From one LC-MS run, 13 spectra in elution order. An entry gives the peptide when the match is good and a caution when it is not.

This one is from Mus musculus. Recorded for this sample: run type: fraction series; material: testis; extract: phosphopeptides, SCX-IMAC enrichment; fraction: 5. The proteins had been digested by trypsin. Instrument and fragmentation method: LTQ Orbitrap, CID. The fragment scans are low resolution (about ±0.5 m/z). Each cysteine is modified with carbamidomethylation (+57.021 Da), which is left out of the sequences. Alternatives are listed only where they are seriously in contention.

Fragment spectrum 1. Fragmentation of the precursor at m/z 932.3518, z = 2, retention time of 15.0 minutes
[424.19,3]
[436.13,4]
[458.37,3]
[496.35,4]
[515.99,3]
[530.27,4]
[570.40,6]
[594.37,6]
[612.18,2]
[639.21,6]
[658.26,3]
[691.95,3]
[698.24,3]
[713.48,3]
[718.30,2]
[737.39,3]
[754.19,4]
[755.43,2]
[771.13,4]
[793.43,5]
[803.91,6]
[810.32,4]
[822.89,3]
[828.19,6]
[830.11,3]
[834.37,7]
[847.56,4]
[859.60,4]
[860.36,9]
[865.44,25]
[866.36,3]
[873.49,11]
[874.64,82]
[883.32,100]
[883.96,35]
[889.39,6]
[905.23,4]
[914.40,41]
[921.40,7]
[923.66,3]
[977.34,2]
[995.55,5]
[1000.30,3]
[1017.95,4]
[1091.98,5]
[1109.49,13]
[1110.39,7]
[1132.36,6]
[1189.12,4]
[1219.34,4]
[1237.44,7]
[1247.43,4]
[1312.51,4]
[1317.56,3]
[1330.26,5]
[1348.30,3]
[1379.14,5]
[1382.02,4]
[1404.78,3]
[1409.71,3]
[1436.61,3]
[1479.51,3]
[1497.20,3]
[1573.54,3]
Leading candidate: SGGGGGSSGAGGGPS[+79.9663]CGTSSSR [0.20] or SGGGGGSSGAGGGPSCGTSS[+79.9663]SR [0.20] or SGGGGGSSGAGGGPSCGTSSS[+79.9663]R [0.20] or SGGGGGSSGAGGGPSCGTS[+79.9663]SSR [0.15]
Too few site-determining ions to place the modification firmly.
Identified fragments (first sequence): 436.13 y(4) | 594.37 y(6) | 921.40 y(8) | 1132.36 y(11) | 1317.56 y(14) | 860.36 y(20)²⁺ | 1000.30 y(9)-H2O | 977.34 y(10)-H3PO4 | 883.32 parent-H3PO4²⁺

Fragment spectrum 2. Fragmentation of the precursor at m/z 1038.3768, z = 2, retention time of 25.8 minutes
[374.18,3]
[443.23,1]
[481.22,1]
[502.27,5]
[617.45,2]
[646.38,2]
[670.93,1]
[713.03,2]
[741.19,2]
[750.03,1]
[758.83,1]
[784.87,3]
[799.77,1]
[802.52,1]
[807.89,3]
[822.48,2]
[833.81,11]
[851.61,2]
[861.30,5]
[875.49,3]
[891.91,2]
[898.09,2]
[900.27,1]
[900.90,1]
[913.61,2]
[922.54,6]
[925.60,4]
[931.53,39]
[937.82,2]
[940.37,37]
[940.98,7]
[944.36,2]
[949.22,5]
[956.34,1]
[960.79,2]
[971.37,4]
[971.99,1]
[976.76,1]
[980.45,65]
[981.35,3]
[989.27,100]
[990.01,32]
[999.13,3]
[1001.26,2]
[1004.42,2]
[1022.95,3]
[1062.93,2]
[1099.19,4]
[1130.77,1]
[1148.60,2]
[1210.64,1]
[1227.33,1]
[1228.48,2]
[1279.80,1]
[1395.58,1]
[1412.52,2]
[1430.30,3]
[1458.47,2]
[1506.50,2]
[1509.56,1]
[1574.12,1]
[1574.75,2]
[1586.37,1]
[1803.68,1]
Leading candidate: IYSS[+79.9663]DSDEGS[+79.9663]EEDKAQR [0.60] or IYS[+79.9663]SDSDEGS[+79.9663]EEDKAQR [0.25] or IYSSDS[+79.9663]DEGS[+79.9663]EEDKAQR [0.10]
Too few site-determining ions to place the modification firmly.
From protein: RNA polymerase-associated protein LEO1 (Leo1, Q5XJE5) | Position in protein: 606-622 | Protein's organism: Mus musculus
Identified fragments (first sequence): 374.18 y(3) | 502.27 y(4) | 617.45 y(5) | 875.49 y(7) | 944.36 y(8)-H3PO4 | 1001.26 y(9)-H3PO4 | 1412.52 y(12)-H2O | 807.89 y(14)-H3PO4²⁺ | 1803.68 b(16)-H3PO4 | 949.22 a(8) | 989.27 parent-H3PO4²⁺

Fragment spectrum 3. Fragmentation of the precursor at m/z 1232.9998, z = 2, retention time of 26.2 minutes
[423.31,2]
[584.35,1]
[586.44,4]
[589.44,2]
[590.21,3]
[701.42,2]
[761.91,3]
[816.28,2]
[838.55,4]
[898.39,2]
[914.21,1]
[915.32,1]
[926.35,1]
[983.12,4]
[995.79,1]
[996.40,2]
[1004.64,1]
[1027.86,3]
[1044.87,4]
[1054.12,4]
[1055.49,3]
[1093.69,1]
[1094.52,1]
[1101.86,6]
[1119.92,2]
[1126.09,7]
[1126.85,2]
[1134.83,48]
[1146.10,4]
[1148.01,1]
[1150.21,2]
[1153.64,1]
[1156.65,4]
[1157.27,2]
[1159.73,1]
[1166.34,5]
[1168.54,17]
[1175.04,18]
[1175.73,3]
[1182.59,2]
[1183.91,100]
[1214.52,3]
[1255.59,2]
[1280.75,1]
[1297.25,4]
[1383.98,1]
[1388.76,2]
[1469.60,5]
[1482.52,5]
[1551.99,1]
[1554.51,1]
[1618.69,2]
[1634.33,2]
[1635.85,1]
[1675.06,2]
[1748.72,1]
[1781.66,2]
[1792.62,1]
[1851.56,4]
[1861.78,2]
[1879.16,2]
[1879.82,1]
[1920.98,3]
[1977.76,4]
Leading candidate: GTVTGERQS[+79.9663]GDGQES[+79.9663]TEPVENK [0.90] or GTVTGERQS[+79.9663]GDGQEST[+79.9663]EPVENK [0.05]
Too few site-determining ions to place the modification firmly.
Cleavages seen: 6 of 21 | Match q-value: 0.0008 | From protein: Protein CASC3 (Casc3, Q8K3W3) | Position in protein: 137-158 | Protein's organism: Mus musculus
Identified fragments (first sequence): 586.44 y(5) | 816.28 y(7) | 1469.60 y(13) | 701.42 b(7) | 996.40 b(9) | 1168.54 b(11) | 1482.52 b(14) | 1618.69 y(14)-H2O | 1044.87 y(18)-H2O²⁺ | 1055.49 y(19)-H3PO4²⁺ | 898.39 b(9)-H3PO4 | 1255.59 b(13)-H3PO4 | 1781.66 b(17)-H3PO4 | 1977.76 b(19)-H3PO4 | 1183.91 parent-H3PO4²⁺

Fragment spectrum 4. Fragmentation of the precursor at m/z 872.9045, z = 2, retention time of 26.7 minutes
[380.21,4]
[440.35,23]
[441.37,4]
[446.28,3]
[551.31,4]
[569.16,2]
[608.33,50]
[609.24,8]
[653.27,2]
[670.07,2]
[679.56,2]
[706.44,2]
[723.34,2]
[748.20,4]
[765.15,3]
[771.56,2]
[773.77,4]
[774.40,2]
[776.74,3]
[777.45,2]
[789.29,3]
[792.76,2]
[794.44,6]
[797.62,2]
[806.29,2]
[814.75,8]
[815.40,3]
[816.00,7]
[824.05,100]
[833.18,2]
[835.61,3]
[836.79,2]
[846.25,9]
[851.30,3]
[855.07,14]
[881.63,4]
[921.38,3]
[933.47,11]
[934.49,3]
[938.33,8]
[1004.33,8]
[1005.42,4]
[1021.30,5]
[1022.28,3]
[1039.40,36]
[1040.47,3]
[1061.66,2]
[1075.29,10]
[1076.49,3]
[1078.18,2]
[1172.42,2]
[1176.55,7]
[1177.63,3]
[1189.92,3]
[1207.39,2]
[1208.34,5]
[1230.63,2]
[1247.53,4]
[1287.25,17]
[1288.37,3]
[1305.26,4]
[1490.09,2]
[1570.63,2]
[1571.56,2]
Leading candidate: TPGNQATAASGT[+79.9663]PAPPAR [0.98]
Cleavages seen: 10 of 17 | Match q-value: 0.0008 | From protein: Y-box-binding protein 2 (Ybx2, Q9Z2C8) | Position in protein: 67-84 | Protein's organism: Mus musculus
Identified fragments: 440.35 y(4) | 608.33 y(6) | 789.29 y(7) | 846.25 y(8) | 933.47 y(9) | 1004.33 y(10) | 1075.29 y(11) | 1176.55 y(12) | 1247.53 y(13) | 569.16 b(6) | 1570.63 b(17) | 748.20 y(8)-H3PO4 | 551.31 b(6)-H2O | 653.27 b(7)-NH3 | 723.34 b(8)-H2O | 794.44 b(9)-H2O | 938.33 b(11)-H2O | 1039.40 b(12)-H3PO4 | 1207.39 b(14)-H3PO4 | 824.05 parent-H3PO4²⁺ | 441.37 y(4) isotope | 609.24 y(6) isotope | 934.49 y(9) isotope | 1005.42 y(10) isotope | 1040.47 b(12)-H3PO4 isotope | 1177.63 y(12) isotope | 1571.56 b(17) isotope

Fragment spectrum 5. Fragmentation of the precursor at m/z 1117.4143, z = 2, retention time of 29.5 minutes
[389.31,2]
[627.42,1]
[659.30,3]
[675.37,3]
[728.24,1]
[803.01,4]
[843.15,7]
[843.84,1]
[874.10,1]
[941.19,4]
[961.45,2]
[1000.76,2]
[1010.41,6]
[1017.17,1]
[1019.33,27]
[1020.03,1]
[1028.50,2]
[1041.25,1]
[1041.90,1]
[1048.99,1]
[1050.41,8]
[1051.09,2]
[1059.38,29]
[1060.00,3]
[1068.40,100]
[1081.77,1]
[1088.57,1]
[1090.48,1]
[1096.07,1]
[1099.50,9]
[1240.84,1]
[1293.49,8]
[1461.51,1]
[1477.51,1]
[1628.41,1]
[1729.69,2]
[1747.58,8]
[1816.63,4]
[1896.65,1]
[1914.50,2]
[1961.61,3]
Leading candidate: RYS[+79.9663]GDS[+79.9663]DSSASSAQSGPMGAR [0.90] or RY[+79.9663]SGDS[+79.9663]DSSASSAQSGPMGAR [0.05]
Too few site-determining ions to place the modification firmly.
Cleavages seen: 5 of 20 | From protein: GAS2-like protein 1 (Gas2l1, Q8JZP9) | Position in protein: 350-370 | Protein's organism: Mus musculus
Identified fragments (first sequence): 675.37 y(7) | 1293.49 y(14) | 1747.58 y(18) | 659.30 b(5) | 941.19 b(7) | 1028.50 b(8) | 1477.51 y(16)-H3PO4 | 1816.63 y(19)-H3PO4 | 389.31 b(3)-H3PO4 | 728.24 b(6)-H3PO4 | 843.15 b(7)-H3PO4 | 1010.41 b(8)-H2O | 1017.17 b(9)-H3PO4 | 1461.51 b(14)-H3PO4 | 1961.61 b(20)-H3PO4 | 1068.40 parent-H3PO4²⁺

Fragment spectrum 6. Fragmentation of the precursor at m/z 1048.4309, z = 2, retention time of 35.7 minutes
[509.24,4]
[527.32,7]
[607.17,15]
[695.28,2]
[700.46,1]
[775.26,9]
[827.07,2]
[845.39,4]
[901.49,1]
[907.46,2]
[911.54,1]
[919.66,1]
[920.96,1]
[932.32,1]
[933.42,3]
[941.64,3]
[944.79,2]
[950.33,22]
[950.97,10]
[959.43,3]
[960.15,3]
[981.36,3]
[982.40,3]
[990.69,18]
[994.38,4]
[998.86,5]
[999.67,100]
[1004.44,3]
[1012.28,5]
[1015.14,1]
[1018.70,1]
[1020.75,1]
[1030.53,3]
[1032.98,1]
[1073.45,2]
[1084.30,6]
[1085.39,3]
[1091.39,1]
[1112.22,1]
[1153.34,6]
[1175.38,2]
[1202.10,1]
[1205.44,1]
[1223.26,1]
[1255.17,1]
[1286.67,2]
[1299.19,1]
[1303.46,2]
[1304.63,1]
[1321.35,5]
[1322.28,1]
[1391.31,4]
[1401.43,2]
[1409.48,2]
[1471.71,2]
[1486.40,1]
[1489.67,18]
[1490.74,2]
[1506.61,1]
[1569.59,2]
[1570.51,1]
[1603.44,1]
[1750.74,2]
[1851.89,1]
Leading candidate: [-17.0265]-QRS[+79.9663]GDPAPPDS[+79.9663]PSWEAKK [0.45] or [-17.0265]-QRSGDPAPPDS[+79.9663]PS[+79.9663]WEAKK [0.30] or [-17.0265]-QRS[+79.9663]GDPAPPDSPS[+79.9663]WEAKK [0.15]
Too few site-determining ions to place the modification firmly.
From protein: Splicing factor, arginine/serine-rich 19 (Scaf1, Q5U4C3) | Position in protein: 508-525 | Protein's organism: Mus musculus
Identified fragments (first sequence): 845.39 y(7) | 1012.28 y(8) | 1489.67 y(13) | 607.17 b(5) | 775.26 b(7) | 1084.30 b(10) | 994.38 y(8)-H2O | 1303.46 y(11)-H2O | 1471.71 y(13)-H2O | 1506.61 y(14)-H3PO4 | 509.24 b(5)-H3PO4 | 1153.34 b(11)-H3PO4 | 999.67 parent-H3PO4²⁺ | 1085.39 b(10) isotope | 1304.63 y(11)-H2O isotope | 1490.74 y(13) isotope

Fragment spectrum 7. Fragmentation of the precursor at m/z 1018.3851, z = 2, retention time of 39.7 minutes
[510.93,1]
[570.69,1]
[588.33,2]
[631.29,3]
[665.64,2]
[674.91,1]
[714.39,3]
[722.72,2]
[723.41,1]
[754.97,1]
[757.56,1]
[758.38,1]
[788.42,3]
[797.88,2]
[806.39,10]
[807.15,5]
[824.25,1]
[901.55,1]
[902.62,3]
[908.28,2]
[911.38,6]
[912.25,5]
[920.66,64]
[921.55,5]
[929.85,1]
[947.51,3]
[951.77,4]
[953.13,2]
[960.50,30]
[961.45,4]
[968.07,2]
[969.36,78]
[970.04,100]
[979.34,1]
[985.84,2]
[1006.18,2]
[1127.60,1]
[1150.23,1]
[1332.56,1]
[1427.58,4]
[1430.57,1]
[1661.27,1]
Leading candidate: YYS[+79.9663]DS[+79.9663]DDELTVEQRR [0.95]
Cleavages seen: 5 of 14 | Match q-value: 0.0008 | From protein: Biorientation of chromosomes in cell division protein 1-like 1 (Bod1l, E9Q6J5) | Position in protein: 478-492 | Protein's organism: Mus musculus
Identified fragments: 588.33 y(4) | 788.42 y(6) | 631.29 y(10)²⁺ | 1427.58 y(11) | 714.39 y(11)²⁺ | 1006.18 b(7) | 665.64 y(11)-H3PO4²⁺ | 806.39 y(13)-H3PO4²⁺ | 908.28 b(7)-H3PO4 | 1150.23 b(9)-H3PO4 | 969.36 parent-H3PO4²⁺

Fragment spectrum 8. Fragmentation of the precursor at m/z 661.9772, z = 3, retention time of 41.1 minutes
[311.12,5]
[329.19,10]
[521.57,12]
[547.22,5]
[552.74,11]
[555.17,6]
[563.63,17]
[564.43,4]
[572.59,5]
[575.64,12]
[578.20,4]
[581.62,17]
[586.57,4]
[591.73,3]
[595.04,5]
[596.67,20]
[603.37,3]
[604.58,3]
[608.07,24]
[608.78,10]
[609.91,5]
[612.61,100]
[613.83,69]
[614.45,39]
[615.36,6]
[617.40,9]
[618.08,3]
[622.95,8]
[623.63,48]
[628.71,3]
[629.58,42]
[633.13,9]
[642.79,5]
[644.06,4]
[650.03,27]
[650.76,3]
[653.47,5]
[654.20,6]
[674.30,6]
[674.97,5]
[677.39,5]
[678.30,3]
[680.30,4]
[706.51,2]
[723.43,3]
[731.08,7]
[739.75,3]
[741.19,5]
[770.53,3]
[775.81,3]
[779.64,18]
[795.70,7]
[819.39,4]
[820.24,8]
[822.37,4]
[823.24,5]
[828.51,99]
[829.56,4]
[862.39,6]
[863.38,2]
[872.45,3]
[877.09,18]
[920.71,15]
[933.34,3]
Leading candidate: SGPSPLSS[+79.9663]PNGKLTVAS[+79.9663]PK [0.75] or SGPSPLS[+79.9663]SPNGKLTVAS[+79.9663]PK [0.25]
Too few site-determining ions to place the modification firmly.
From protein: Ankyrin repeat domain-containing protein 17 (Ankrd17, Q99NH0) | Position in protein: 1689-1707 | Protein's organism: Mus musculus
Identified fragments (first sequence): 581.62 y(5) | 795.70 y(7) | 596.67 y(11)²⁺ | 828.51 y(15)²⁺ | 920.71 y(17)²⁺ | 614.45 y(17)³⁺ | 329.19 b(4) | 563.63 y(5)-H2O | 521.57 b(6)-H2O | 653.47 b(14)-H3PO4²⁺ | 822.37 b(17)-H3PO4²⁺ | 629.58 parent-H3PO4³⁺

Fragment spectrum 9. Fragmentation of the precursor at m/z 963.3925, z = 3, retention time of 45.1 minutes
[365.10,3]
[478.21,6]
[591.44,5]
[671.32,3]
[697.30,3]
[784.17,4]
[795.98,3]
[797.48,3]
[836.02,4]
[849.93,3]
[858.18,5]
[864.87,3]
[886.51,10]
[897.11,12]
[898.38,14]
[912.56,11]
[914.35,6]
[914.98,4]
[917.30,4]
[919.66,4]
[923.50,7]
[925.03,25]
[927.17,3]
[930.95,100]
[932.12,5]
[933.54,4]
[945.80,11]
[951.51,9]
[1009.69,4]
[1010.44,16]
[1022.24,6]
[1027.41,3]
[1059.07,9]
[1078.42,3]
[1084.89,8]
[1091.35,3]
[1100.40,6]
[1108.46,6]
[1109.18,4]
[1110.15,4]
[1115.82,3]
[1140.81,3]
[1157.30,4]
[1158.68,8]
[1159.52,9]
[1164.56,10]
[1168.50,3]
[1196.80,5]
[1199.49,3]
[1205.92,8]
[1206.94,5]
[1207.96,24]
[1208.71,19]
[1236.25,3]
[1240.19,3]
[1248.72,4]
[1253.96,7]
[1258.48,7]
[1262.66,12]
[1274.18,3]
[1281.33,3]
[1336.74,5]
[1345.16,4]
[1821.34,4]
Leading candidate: LSSSVSLGNNHEYDS[+79.9663]S[+79.9663]DTDEIIAM[+15.9949]K [0.30] or LSSSVSLGNNHEYDSS[+79.9663]DT[+79.9663]DEIIAM[+15.9949]K [0.20] or LSSSVSLGNNHEY[+79.9663]DSS[+79.9663]DTDEIIAM[+15.9949]K [0.15] or LSSSVSLGNNHEYDS[+79.9663]SDT[+79.9663]DEIIAM[+15.9949]K [0.10]
Too few site-determining ions to place the modification firmly.
Identified fragments (first sequence): 365.10 y(3) | 478.21 y(4) | 591.44 y(5) | 897.11 y(14)²⁺ | 1164.56 y(19)²⁺ | 1207.96 y(20)²⁺ | 836.02 b(15)²⁺ | 1027.41 b(18)²⁺ | 1084.89 b(19)²⁺ | 1205.92 b(21)²⁺ | 1262.66 b(22)²⁺ | 1059.07 y(18)-H3PO4²⁺ | 1100.40 b(20)-H3PO4²⁺ | 1157.30 b(21)-H3PO4²⁺ | 930.95 parent-H3PO4³⁺

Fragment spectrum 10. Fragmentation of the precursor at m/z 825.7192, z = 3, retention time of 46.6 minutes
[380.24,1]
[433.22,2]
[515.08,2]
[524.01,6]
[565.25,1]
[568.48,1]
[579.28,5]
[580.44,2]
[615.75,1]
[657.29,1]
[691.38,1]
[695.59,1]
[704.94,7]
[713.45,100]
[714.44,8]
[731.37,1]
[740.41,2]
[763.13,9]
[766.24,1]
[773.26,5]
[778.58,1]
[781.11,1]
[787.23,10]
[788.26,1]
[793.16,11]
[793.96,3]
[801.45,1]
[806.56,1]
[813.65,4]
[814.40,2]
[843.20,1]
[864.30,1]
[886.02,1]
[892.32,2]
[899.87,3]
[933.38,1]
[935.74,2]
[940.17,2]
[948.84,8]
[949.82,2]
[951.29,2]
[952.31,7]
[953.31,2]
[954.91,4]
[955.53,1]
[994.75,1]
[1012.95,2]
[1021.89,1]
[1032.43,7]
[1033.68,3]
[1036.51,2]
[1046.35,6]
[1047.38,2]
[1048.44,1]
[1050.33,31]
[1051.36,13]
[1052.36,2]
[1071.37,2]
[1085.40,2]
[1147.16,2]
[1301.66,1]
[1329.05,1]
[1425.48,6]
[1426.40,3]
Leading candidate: SAVKT[+79.9663]PEASVPTT[+79.9663]PELQPFTSK [0.55] or S[+79.9663]AVKTPEASVPTT[+79.9663]PELQPFTSK [0.25] or SAVKT[+79.9663]PEASVPT[+79.9663]TPELQPFTSK [0.05]
Too few site-determining ions to place the modification firmly.
From protein: Mediator of DNA damage checkpoint protein 1 (Mdc1, Q5PSV9) | Position in protein: 1286-1307 | Protein's organism: Mus musculus
Identified fragments (first sequence): 579.28 y(5) | 1046.35 y(9) | 1425.48 y(12) | 713.45 y(12)²⁺ | 763.13 y(13)²⁺ | 954.91 y(17)²⁺ | 793.16 b(7) | 951.29 b(9) | 1050.33 b(10) | 1036.51 y(18)-H2O²⁺ | 952.31 b(10)-H3PO4 | 1032.43 b(10)-H2O | 899.87 b(17)-H3PO4²⁺ | 948.84 b(17)²⁺ or b(18)-H3PO4²⁺ | 580.44 y(5) isotope | 953.31 b(10)-H3PO4 isotope | 1047.38 y(9) isotope | 1051.36 b(10) isotope | 1426.40 y(12) isotope

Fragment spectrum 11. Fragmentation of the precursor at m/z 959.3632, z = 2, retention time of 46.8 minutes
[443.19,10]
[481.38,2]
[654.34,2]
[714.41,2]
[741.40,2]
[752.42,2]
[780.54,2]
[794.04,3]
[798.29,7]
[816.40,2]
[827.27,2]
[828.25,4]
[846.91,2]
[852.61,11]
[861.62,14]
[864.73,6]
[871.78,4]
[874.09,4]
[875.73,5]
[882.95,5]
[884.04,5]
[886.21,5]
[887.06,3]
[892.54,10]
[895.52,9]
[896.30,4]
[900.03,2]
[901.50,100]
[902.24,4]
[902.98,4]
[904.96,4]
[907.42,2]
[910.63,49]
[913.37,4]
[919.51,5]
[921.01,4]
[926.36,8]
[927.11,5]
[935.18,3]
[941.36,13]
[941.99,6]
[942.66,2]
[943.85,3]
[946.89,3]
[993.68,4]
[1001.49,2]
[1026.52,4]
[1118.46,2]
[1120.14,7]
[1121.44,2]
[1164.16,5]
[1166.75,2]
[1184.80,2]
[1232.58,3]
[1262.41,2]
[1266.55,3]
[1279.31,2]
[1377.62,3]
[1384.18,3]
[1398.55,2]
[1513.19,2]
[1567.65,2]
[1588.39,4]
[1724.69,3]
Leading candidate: RGCS[+79.9663]PSS[+79.9663]LDGSSSFWK [0.60] or RGCS[+79.9663]PS[+79.9663]SLDGSSSFWK [0.40]
Too few site-determining ions to place the modification firmly.
From protein: Protein TASOR 2 (Tasor2, Q5DTT3) | Position in protein: 2009-2024 | Protein's organism: Mus musculus
Identified fragments (first sequence): 654.34 y(5) | 741.40 y(6) | 798.29 y(7) | 913.37 y(8) | 1026.52 y(9) | 1377.62 y(12) | 852.61 y(14)²⁺ | 892.54 b(7) | 1120.14 b(9) | 895.52 y(8)-H2O | 1262.41 y(11)-H2O | 443.19 b(4)-H3PO4 | 794.04 b(7)-H3PO4 | 874.09 b(7)-H2O | 907.42 b(8)-H3PO4 | 1567.65 b(14)-H2O | 910.63 parent-H3PO4²⁺

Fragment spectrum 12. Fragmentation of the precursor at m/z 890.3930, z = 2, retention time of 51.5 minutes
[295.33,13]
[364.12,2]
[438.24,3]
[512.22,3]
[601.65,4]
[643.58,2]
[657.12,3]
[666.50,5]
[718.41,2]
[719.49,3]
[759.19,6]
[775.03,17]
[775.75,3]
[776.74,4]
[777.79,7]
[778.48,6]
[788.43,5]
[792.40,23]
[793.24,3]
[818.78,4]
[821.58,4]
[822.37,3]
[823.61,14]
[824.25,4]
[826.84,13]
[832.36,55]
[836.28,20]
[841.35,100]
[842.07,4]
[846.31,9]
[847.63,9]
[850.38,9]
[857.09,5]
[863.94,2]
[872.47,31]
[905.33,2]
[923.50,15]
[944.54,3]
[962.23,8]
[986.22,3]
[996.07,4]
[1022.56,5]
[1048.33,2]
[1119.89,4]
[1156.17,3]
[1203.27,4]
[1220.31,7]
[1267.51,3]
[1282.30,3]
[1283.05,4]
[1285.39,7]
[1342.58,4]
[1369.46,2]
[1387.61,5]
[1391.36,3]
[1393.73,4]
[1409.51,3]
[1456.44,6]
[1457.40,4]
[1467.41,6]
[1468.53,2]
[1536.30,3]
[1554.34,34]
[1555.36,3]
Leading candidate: KPS[+79.9663]S[+79.9663]PSLSPLMGFGSK [0.55] or KPSS[+79.9663]PS[+79.9663]LSPLMGFGSK [0.30] or KPS[+79.9663]SPS[+79.9663]LSPLMGFGSK [0.10]
Too few site-determining ions to place the modification firmly.
From protein: Partitioning defective 3 homolog B (Pard3b, Q9CSB4) | Position in protein: 361-376 | Protein's organism: Mus musculus
Identified fragments (first sequence): 438.24 y(4) | 836.28 y(8) | 923.50 y(9) | 1387.61 y(13) | 1554.34 y(14) | 826.84 y(15)²⁺ | 657.12 b(5) | 857.09 b(7) | 1285.39 b(11) | 1342.58 b(12) | 905.33 y(9)-H2O | 1369.46 y(13)-H2O | 1456.44 y(14)-H3PO4 | 295.33 b(3)-H3PO4 | 759.19 b(7)-H3PO4 | 846.31 b(8)-H3PO4 | 1267.51 b(11)-H2O | 1391.36 b(13)-H3PO4 | 841.35 parent-H3PO4²⁺ | 1457.40 y(14)-H3PO4 isotope | 1555.36 y(14) isotope

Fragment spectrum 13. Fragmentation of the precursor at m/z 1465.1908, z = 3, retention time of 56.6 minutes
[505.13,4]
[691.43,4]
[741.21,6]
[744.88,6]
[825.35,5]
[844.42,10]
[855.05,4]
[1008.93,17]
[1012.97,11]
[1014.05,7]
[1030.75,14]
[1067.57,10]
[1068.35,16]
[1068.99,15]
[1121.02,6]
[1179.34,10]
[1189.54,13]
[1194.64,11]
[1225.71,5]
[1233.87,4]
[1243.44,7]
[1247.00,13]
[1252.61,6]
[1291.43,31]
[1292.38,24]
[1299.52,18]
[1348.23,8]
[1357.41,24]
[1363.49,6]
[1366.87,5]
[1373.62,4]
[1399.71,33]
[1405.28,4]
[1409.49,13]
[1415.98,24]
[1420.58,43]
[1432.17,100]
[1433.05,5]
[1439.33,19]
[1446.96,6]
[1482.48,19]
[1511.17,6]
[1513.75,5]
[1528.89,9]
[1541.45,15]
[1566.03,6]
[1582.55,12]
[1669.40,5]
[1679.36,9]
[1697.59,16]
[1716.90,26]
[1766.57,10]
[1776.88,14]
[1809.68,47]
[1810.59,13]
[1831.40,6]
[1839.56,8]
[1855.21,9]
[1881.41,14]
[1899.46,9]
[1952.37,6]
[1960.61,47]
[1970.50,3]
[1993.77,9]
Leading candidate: no reliable match